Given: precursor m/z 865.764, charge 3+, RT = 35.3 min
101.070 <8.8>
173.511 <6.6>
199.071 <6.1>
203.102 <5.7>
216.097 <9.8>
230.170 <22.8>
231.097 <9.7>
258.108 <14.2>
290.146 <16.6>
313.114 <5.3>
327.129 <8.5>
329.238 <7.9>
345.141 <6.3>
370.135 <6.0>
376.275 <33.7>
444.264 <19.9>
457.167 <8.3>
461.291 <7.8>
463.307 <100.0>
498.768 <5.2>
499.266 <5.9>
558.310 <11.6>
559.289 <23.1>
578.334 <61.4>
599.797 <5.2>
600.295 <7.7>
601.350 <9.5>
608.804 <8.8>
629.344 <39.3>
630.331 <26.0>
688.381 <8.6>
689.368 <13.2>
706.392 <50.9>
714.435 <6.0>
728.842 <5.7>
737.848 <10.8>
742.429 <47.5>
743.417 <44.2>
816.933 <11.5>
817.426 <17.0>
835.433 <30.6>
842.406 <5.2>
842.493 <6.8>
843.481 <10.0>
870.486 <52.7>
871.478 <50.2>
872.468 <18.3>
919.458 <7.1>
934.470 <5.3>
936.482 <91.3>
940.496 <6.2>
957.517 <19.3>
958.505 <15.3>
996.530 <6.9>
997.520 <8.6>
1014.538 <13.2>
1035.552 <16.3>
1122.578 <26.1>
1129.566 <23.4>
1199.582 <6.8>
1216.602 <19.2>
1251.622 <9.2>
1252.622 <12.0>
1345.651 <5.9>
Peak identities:
101.070: imm(Q)
203.102: internal-TE-28
216.097: internal-QS
230.170: whole tag
231.097: internal-TE
258.108: internal-QE
327.129: internal-SQE-18
329.238: b1
345.141: internal-SQE
376.275: y1
444.264: b2
463.307: y2
558.310: b3
578.334: y3
601.350: a4
629.344: b4
688.381: y4-18
689.368: y4-17
706.392: y4
714.435: a5
742.429: b5
817.426: y5-18
835.433: y5
842.493: a6
870.486: b6
919.458: y6-17
936.482: y6
940.496: b7-17
957.517: b7
996.530: b8-18
997.520: b8-17
1014.538: b8
1035.552: y7
1122.578: y8
1129.566: b9
1199.582: b10-17
1216.602: b10
1251.622: y9
1252.622: y9 isotope
Best candidate: [+229.1629]-VDNALQSGN[+0.9840]SQESVTEQDSK[+229.1629]
Assignment confidence: very high, 98%
Modifications: a TMT 6/10/11-plex tag on the N-terminus, deamidation on N9 and a TMT 6/10/11-plex tag on K20
Elemental formula: C100[13C]8H177N27[15N]2O44
Theoretical neutral mass: 2594.2713 Da
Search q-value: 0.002
Observed mass: 2594.270 Da
Order not fixed by the main ion series: none

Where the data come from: The biological material was derived from Homo sapiens. Experimental condition: material: pituitary tumour tissue; clinical group: non-functioning pituitary tumour; extract: TiO2 phosphopeptide enrichment; tmt channels: non-invasive/non-recurrent (126), invasive (127, 129), recurrent (130); fraction: bRPLC fraction 9. Proteolytic enzyme: trypsin. Fragmentation was carried out by HCD, with LTQ Orbitrap as the instrument.